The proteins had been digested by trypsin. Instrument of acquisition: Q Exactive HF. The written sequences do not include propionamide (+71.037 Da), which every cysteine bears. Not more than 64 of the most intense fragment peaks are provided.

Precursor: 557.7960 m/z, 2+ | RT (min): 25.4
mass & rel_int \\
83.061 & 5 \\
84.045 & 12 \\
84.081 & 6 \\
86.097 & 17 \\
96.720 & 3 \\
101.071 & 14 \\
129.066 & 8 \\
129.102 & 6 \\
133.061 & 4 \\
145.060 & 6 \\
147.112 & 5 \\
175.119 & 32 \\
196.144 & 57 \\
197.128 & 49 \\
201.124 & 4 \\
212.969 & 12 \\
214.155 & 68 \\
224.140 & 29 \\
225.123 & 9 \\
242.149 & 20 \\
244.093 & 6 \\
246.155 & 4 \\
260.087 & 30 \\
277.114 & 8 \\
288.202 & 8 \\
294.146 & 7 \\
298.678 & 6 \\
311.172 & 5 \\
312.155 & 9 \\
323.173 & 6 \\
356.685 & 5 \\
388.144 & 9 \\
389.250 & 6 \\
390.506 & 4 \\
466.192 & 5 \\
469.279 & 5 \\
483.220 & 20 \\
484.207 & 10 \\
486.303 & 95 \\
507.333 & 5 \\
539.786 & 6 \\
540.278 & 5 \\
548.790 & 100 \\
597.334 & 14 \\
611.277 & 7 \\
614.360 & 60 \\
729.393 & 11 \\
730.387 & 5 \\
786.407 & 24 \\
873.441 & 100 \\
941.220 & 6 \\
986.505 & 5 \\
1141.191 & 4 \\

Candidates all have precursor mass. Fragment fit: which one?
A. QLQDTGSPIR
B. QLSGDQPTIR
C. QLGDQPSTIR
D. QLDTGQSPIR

B: QLSGDQPTIR. The counts of b and y ions that match are 4 for A, 9 for B, 5 for C and 4 for D.

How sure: 0.99
Peak assignments:
ion	m/z
imm Q-NH3	84.05
imm L/I	86.10
a1	101.07
int(SG)	145.06
y1	175.12
int(LS)	201.12
a2	214.16
b2-H2O	224.14
b2-NH3	225.12
b2	242.15
int(DQ)	244.09
int(SGD)	260.09
y2	288.20
y5-H2O++	298.68
b3-H2O	311.17
b3-NH3	312.16
y6-NH3++	356.69
int(SGDQ)	388.14
y3	389.25
y4-NH3	469.28
b5-H2O	483.22
b5-NH3	484.21
y4	486.30
precursor-H2O++	548.79
y5-NH3	597.33
b6-H2O	611.28
y5	614.36
y6	729.39
y7	786.41
y8	873.44